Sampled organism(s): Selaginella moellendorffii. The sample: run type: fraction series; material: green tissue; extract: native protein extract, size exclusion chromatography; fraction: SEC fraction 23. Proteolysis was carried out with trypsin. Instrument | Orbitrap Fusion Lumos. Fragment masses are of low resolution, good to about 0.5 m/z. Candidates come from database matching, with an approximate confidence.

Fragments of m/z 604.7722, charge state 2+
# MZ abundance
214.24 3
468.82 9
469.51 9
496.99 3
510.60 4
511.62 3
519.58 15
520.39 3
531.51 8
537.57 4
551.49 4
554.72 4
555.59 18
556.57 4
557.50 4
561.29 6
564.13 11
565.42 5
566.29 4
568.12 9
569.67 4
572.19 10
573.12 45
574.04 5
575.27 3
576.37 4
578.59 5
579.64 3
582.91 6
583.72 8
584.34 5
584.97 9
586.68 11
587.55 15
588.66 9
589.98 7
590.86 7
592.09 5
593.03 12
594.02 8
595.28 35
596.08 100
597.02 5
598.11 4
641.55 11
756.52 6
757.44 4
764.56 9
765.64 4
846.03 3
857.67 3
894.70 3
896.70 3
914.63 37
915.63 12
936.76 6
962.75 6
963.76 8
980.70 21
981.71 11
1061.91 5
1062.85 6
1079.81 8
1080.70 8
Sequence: FM[Oxidation]GTDSEHLR, 0.99
Precursor error: +0.6 ppm | Explained intensity: 29%
Annotation:
mz,ion
641.55,y5
857.67,y7 +TD
914.63,y8 +G
531.51,y9 2+ +M[Oxidation]
568.12,b5
896.70,y8-H2O
596.08,precursor-H2O 2+
915.63,y8 13C